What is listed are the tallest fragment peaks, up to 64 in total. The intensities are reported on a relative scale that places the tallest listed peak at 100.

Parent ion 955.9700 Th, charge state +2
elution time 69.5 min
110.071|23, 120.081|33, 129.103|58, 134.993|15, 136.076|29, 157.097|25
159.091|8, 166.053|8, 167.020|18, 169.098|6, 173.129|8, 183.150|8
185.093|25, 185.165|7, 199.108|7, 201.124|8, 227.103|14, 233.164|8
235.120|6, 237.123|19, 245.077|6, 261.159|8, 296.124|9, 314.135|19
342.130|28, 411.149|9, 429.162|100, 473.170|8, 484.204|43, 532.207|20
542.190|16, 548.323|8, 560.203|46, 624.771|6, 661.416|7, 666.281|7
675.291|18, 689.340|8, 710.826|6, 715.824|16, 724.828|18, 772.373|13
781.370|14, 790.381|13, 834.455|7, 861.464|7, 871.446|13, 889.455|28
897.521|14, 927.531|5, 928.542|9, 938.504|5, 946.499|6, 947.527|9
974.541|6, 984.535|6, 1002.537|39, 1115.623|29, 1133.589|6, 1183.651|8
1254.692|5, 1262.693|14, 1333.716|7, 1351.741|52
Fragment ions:
237.123 y2
897.521 y8
1183.651 y11
1254.692 y12
1351.741 y13
185.093 b2
314.135 b3
429.162 b4
560.203 b5
624.771 b12^2
675.291 b13^2
724.828 b14^2
781.370 b15^2
296.124 b3-18
411.149 b4-18
542.190 b5-18
715.824 b14-18^2
157.097 a2
532.207 a5
169.098 internal-PA
173.129 internal-TV-28
199.108 internal-TP
201.124 internal-TV
227.103 internal-PE
233.164 internal-LF-28
235.120 internal-PH
245.077 internal-ED
261.159 internal-LF
342.130 internal-PED
473.170 internal-PEDM
548.323 internal-PHTVI
110.071 Imm-H
120.081 Imm-F
First choice: SPEDMPAGQTPHTVILFA
Certainty: 99%
Mods: none
Chemical formula: C85H131N21O27S
Monoisotopic mass: 1909.9244 Da
Precursor mass error: +0.5 ppm
Protein: DNA replication licensing factor MCM4 (MCM4, P33991)
Observed mass: 1909.925 Da
Residues whose order the peaks leave open: S1-P2, G8-T10, P11-H12, F17-A18

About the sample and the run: Organisms in this study: Escherichia coli and Homo sapiens. Conditions of this sample: strain: A549; material: cells. The experiment did not involve protease digestion of the sample. Tandem mass spectra were obtained on Orbitrap Exploris 480 by means of HCD fragmentation.